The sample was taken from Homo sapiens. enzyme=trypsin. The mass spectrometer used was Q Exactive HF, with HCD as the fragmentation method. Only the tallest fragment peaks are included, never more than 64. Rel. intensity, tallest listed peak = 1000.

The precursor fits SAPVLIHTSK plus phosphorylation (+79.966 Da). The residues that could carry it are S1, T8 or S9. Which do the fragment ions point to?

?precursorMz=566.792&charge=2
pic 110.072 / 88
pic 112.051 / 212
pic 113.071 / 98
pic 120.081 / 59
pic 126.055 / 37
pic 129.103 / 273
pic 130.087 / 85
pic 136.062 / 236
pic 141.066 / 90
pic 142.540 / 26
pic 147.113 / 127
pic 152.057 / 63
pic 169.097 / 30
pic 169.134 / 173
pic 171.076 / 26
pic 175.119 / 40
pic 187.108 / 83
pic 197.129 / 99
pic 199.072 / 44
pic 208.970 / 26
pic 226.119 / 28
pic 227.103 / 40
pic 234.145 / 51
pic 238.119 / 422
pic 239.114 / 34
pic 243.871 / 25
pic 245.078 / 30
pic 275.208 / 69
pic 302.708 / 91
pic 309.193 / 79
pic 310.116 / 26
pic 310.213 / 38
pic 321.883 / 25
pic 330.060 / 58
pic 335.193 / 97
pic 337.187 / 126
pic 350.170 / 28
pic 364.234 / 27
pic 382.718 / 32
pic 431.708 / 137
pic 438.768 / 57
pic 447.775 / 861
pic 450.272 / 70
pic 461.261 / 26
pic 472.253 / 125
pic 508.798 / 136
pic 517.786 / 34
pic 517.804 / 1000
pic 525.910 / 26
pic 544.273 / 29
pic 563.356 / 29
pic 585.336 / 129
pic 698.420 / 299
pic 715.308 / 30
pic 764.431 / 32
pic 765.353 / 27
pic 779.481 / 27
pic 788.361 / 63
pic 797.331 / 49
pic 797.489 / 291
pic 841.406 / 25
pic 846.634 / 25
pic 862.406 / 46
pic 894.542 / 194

The modification is assigned to S1: S[+79.9663]APVLIHTSK. Ion evidence (y_8^2 at 447.775, y_6 at 698.420 and y_7 at 797.489) fits S1, not T8. The ion evidence from y_8^2 at 447.775, y_6 at 698.420 and y_7 at 797.489 matches a modified S1 and not a modification on S9.

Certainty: 0.99
Interpreted peaks:
Imm-H 110.072
y_1-18 129.103
y_1-17 130.087
b_2-98 141.066
y_1 147.113
internal-AP 169.097
internal-PV-28 169.134
internal-PV 197.129
y_2 234.145
b_3-98 238.119
internal-HT 239.114
internal-PVL 310.213
y_3 335.193
b_4-98 337.187
internal-LIH 364.234
y_8-18^2 438.768
y_8^2 447.775
b_5-98 450.272
y_4 472.253
parent-98^2 517.804
b_6-98 563.356
y_5 585.336
y_6 698.420
y_7-18 779.481
y_7 797.489
y_8 894.542